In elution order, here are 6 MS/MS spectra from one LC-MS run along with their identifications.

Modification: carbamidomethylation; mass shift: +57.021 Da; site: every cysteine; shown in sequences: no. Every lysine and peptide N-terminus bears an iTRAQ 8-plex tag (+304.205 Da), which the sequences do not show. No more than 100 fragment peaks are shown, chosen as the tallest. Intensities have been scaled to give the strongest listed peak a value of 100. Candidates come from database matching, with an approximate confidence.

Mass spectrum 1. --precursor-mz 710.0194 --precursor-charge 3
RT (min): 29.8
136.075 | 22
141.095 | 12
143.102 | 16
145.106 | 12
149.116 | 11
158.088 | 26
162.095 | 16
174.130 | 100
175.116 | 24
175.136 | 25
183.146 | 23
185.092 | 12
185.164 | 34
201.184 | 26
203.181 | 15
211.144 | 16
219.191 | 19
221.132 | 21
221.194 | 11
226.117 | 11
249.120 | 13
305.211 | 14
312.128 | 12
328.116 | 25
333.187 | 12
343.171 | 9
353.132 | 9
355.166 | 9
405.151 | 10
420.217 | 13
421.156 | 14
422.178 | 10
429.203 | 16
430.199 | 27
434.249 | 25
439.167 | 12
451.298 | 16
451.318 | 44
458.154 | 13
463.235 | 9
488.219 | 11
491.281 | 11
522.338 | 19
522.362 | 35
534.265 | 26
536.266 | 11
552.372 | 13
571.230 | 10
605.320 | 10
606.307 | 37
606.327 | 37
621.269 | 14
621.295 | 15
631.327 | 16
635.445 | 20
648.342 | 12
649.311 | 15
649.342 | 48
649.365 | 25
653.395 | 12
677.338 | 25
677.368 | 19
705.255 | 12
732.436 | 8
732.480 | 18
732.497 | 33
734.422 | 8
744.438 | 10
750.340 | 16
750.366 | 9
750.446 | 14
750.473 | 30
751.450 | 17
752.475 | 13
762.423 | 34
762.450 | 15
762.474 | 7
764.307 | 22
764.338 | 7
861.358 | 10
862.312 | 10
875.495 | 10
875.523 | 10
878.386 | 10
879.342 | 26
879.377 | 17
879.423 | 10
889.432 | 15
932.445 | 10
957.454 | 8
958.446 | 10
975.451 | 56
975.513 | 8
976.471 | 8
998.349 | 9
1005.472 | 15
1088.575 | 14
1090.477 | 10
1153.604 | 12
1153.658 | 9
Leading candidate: ETNLLYDPQESASSNR [99%]
PTMs: only the fixed ones
Molecular formula: C82[13C]7H142N25[15N]O34
Precursor error: -1.1 ppm
Source protein: Aminopeptidase (ENPEP, A0ABI7YXB6)
Order not fixed by the main ion series: T2-N3, S13-N15
Peak annotations:
m/z 975.451: y9
m/z 649.342: b3
m/z 762.423: b4
m/z 534.265: y5
m/z 434.249: b1
m/z 175.116: y1
m/z 136.075: imm Y
m/z 750.340: y7
m/z 631.327: b3-H2O
m/z 621.295: y6
m/z 305.211: tag ion
m/z 1153.604: b7
m/z 488.219: y9 2+
m/z 861.358: y8-NH3
m/z 875.523: b5
m/z 878.386: y8
m/z 1090.477: y10
m/z 463.235: y4
m/z 957.454: y9-H2O

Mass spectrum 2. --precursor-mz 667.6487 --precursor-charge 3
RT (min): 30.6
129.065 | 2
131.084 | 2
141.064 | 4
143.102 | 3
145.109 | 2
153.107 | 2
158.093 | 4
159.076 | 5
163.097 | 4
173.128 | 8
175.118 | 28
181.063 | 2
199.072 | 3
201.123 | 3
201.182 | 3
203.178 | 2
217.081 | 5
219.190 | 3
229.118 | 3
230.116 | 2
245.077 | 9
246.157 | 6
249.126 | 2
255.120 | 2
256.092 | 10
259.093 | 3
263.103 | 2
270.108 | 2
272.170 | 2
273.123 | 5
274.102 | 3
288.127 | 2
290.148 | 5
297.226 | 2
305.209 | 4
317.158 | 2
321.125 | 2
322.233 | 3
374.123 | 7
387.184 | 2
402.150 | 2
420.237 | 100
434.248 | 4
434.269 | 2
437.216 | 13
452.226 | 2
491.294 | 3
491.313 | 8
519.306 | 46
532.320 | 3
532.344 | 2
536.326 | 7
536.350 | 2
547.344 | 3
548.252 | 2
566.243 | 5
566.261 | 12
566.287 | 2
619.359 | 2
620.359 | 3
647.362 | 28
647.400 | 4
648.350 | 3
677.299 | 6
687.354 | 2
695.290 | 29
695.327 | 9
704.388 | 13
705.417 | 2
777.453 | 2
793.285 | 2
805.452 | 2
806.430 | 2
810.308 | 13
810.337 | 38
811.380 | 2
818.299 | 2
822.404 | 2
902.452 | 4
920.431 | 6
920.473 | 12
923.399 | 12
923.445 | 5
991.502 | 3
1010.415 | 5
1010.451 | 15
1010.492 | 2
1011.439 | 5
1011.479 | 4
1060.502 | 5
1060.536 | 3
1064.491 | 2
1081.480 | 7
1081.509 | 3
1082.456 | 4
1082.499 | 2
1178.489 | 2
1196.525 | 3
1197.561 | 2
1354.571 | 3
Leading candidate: DVQGTDASLDEEFDR [99%]
PTMs: only the fixed ones
Molecular formula: C76[13C]7H129N22[15N]O34
Precursor error: -1.7 ppm
Source protein: Band 7 domain-containing protein (STOML2, A0ABI7WXV1)
Order not fixed by the main ion series: none
Peak annotations:
m/z 420.237: b1
m/z 519.306: b2
m/z 810.337: y6
m/z 695.290: y5
m/z 175.118: y1
m/z 647.362: b3
m/z 1010.451: y8
m/z 437.216: y3
m/z 704.388: b4
m/z 920.473: b6
m/z 923.399: y7
m/z 566.261: y4
m/z 256.092: internal GTD-H2O
m/z 245.077: internal DE
m/z 173.128: internal SL-CO
m/z 491.313: a2
m/z 1081.480: y9
m/z 677.299: y5-H2O
m/z 217.081: internal TD
m/z 273.123: y2-NH3
m/z 159.076: internal GT
m/z 290.148: y2
m/z 902.452: b6-H2O
m/z 158.093: y1-NH3
m/z 1196.525: y10
m/z 991.502: b7
m/z 199.072: internal TD-H2O
m/z 1060.536: b8-H2O
m/z 274.102: internal GTD
m/z 229.118: internal LD
m/z 1354.571: y12
m/z 259.093: internal EE
m/z 201.123: internal SL
m/z 687.354: b4-NH3
m/z 263.103: internal FD
m/z 548.252: y4-H2O
m/z 793.285: y6-NH3
m/z 1178.489: y10-H2O

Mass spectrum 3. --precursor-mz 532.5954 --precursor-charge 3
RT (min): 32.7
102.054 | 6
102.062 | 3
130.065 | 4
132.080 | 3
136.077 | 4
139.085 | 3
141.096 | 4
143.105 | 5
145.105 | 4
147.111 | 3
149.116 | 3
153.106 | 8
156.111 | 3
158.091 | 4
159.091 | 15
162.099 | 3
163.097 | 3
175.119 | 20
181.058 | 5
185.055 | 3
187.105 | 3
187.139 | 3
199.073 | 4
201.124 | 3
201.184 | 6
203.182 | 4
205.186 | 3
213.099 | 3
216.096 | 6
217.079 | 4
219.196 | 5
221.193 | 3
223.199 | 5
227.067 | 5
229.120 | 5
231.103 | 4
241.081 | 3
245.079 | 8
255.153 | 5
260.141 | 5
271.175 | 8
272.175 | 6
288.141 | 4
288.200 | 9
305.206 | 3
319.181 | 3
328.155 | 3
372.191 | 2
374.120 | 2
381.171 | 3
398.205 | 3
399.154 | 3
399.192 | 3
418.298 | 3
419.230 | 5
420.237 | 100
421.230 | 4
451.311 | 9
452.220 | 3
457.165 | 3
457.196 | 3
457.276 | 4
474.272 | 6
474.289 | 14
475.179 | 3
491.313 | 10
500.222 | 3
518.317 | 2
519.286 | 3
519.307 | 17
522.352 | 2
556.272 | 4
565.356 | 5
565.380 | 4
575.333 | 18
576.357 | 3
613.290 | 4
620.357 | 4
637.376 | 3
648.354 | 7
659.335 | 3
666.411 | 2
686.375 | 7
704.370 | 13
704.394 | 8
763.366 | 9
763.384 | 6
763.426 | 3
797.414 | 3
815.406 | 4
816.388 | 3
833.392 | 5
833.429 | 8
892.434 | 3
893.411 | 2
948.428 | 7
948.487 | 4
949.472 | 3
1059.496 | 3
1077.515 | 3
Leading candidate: DVEDEETWIR [99%]
PTMs: only the fixed ones
Molecular formula: C62[13C]7H106N17[15N]O25
Precursor error: -8.6 ppm
Source protein: Spectrin alpha, non-erythrocytic 1 (SPTAN1, A0ABI8AFI9)
Order not fixed by the main ion series: none
Peak annotations:
m/z 420.237: b1
m/z 175.119: y1
m/z 575.333: y4
m/z 519.307: b2
m/z 159.091: imm W
m/z 474.289: y3
m/z 704.370: y5
m/z 491.313: a2
m/z 288.200: y2
m/z 833.429: y6
m/z 245.079: internal ED
m/z 271.175: y2-NH3
m/z 648.354: b3
m/z 948.428: y7
m/z 686.375: y5-H2O
m/z 102.054: imm E
m/z 763.384: b4
m/z 227.067: internal ED-H2O
m/z 229.120: internal VE
m/z 815.406: y6-H2O
m/z 158.091: y1-NH3
m/z 620.357: a3
m/z 201.124: internal VE-CO
m/z 816.388: y6-NH3
m/z 892.434: b5
m/z 374.120: internal EDE

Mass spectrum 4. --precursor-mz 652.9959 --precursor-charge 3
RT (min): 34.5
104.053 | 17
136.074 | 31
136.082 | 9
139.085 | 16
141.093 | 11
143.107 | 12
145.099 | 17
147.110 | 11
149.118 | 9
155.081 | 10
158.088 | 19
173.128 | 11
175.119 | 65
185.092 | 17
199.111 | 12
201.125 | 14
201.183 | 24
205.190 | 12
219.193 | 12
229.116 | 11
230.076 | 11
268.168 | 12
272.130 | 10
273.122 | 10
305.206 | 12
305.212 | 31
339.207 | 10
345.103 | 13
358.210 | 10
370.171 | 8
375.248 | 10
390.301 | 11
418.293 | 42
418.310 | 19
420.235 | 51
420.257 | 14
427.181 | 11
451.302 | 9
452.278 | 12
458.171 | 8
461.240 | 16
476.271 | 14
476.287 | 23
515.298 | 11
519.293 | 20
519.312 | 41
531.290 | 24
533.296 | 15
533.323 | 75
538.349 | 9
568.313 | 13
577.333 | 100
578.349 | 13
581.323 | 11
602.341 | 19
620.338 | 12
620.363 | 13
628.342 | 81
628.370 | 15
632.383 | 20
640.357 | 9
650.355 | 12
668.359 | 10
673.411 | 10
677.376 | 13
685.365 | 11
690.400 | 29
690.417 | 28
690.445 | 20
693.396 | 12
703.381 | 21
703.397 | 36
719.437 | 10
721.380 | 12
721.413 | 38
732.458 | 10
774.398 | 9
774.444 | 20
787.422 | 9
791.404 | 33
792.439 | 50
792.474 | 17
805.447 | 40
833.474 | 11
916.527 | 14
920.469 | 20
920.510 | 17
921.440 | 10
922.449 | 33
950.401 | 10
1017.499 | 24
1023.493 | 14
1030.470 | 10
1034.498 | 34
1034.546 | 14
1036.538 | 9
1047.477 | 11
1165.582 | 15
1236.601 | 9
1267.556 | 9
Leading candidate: IDSTAMNDDITTSLR [99%]
PTMs: only the fixed ones
Molecular formula: C73[13C]7H137N22[15N]O31S
Precursor error: -6.0 ppm
Source protein: Uncharacterized protein (DIS3, A0ABI7VYW8)
Order not fixed by the main ion series: T12-L14
Peak annotations:
m/z 577.333: y5
m/z 533.323: b2
m/z 175.119: y1
m/z 792.439: b5
m/z 418.293: b1
m/z 805.447: y7
m/z 721.413: b4
m/z 703.397: b4-H2O
m/z 1034.498: y9
m/z 305.212: tag ion
m/z 690.417: y6
m/z 1017.499: y9-NH3
m/z 476.287: y4
m/z 920.469: y8
m/z 774.444: b5-H2O
m/z 602.341: b3-H2O
m/z 104.053: imm M
m/z 345.103: internal NDD
m/z 620.363: b3
m/z 390.301: a1
m/z 358.210: y3-NH3
m/z 1267.556: b9
m/z 1236.601: y11
m/z 787.422: y7-H2O

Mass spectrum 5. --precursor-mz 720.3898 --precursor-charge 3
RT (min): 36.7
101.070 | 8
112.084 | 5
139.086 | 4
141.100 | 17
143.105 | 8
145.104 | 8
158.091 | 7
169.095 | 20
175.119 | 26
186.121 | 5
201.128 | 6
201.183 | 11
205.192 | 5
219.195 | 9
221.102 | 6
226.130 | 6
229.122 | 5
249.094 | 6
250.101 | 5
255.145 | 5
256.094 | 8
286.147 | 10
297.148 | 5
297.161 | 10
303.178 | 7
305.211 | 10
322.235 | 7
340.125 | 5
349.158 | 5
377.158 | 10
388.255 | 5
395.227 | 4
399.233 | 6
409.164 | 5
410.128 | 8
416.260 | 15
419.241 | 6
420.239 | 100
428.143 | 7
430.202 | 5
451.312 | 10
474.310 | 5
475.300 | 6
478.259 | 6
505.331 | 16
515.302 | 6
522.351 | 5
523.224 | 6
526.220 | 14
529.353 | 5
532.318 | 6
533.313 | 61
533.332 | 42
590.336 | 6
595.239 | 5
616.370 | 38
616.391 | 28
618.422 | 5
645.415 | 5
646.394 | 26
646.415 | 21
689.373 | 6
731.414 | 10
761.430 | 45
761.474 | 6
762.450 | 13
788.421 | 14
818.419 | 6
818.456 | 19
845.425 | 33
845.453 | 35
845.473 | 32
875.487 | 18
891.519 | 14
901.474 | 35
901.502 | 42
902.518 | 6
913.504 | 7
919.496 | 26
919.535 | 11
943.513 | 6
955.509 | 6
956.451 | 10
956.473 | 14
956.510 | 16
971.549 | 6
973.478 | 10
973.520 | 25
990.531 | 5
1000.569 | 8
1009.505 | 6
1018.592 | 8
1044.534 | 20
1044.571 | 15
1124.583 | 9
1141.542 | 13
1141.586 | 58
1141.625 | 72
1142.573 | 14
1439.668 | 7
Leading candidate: DILDGTVPAQGGDSILQR [99%]
PTMs: only the fixed ones
Molecular formula: C85[13C]7H155N26[15N]O32
Precursor error: -2.8 ppm
Source protein: protein disulfide-isomerase (TMX3, A0ABI7X3V7)
Order not fixed by the main ion series: none
Peak annotations:
m/z 420.239: b1
m/z 1141.586: y11
m/z 761.430: b4
m/z 901.502: b6-H2O
m/z 533.332: b2
m/z 616.370: y5
m/z 845.453: y8
m/z 919.496: b6
m/z 175.119: y1
m/z 973.520: y9
m/z 646.415: b3
m/z 1044.534: y10
m/z 818.456: b5
m/z 505.331: a2
m/z 416.260: y3
m/z 788.421: y7
m/z 956.473: y9-NH3
m/z 731.414: y6
m/z 286.147: y2-NH3
m/z 305.211: tag ion
m/z 1124.583: y11-NH3
m/z 101.070: imm Q
m/z 1000.569: b7-H2O
m/z 1018.592: b7
m/z 158.091: y1-NH3
m/z 303.178: y2
m/z 478.259: y9-H2O 2+
m/z 399.233: y3-NH3
m/z 955.509: y9-H2O
m/z 618.422: a3
m/z 529.353: y4

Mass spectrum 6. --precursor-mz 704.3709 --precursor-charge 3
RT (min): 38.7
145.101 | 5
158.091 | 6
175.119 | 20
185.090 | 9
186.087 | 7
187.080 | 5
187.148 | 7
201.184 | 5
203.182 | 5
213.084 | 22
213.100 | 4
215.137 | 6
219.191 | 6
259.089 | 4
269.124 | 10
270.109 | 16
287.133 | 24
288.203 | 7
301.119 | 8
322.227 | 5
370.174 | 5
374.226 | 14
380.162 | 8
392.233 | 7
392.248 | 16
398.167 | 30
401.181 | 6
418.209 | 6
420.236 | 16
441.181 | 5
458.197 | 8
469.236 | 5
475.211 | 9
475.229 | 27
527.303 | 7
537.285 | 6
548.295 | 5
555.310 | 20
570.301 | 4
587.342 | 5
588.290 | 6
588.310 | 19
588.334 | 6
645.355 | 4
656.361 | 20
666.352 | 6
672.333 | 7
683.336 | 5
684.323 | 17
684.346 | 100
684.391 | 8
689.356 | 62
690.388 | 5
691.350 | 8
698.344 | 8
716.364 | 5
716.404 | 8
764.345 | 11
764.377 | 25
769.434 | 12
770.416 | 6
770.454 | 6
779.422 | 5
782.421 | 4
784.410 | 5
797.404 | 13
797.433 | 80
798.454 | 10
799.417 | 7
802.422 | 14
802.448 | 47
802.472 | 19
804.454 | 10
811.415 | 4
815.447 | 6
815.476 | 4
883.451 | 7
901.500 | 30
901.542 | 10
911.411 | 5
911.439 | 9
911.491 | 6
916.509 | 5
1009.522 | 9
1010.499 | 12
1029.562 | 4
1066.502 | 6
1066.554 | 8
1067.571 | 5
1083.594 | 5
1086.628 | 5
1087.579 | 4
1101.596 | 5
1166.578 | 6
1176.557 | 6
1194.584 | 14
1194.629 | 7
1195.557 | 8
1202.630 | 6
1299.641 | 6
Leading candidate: DQTDFVGQTVELGELR [90%]
PTMs: only the fixed ones
Molecular formula: C84[13C]7H147N24[15N]O32
Precursor error: +2.8 ppm
Source protein: Cyclin G associated kinase (GAK, A0ABI7VUM1)
Order not fixed by the main ion series: T3-D4, G7-Q8, L12-E14
Peak annotations:
m/z 764.377: b4
m/z 175.119: y1
m/z 420.236: b1
m/z 392.248: a1
m/z 1010.499: b6
m/z 911.439: b5
m/z 716.404: y6
m/z 288.203: y2
m/z 158.091: y1-NH3
m/z 587.342: y5
m/z 916.509: y8
m/z 1101.596: y10
m/z 1083.594: y10-H2O
m/z 548.295: b2
m/z 815.476: y7

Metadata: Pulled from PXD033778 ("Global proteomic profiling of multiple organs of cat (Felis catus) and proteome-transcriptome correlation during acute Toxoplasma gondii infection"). The sample was prepared from Felis catus. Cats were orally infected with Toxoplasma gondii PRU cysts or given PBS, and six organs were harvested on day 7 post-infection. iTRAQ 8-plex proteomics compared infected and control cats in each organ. The sample: time: 7 days post-infection. Proteolytic enzyme: trypsin. Note that the instrument was TripleTOF 5600.